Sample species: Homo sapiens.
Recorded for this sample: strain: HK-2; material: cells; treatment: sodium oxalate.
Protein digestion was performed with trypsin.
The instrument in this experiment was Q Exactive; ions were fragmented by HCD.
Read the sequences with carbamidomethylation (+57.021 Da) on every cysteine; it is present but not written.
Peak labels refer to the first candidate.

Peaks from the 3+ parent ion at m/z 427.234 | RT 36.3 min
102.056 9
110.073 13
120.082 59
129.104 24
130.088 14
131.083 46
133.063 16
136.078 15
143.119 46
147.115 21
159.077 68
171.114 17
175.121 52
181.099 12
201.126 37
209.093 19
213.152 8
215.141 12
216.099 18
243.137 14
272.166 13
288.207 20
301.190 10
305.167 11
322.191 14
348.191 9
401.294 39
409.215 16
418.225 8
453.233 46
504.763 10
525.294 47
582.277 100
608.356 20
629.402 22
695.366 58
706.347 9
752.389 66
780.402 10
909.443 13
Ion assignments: y1 +K at 147.115, y6 at 780.402, y7 +E at 909.443, y8^2 +V at 504.763, b2 +TG at 159.077, b3 +I at 272.166, y1-H2O at 129.104, y1-NH3 at 130.088, a2 at 131.083, E immonium at 102.056, H immonium at 110.073, F immonium at 120.082
Best hit: TGIVETHFTFK (near certain)
Theoretical neutral mass: 1278.6608 Da
Matched intensity: 28%
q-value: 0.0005
Precursor neutral mass: 1278.680 Da
Termini: one end was not made by the enzyme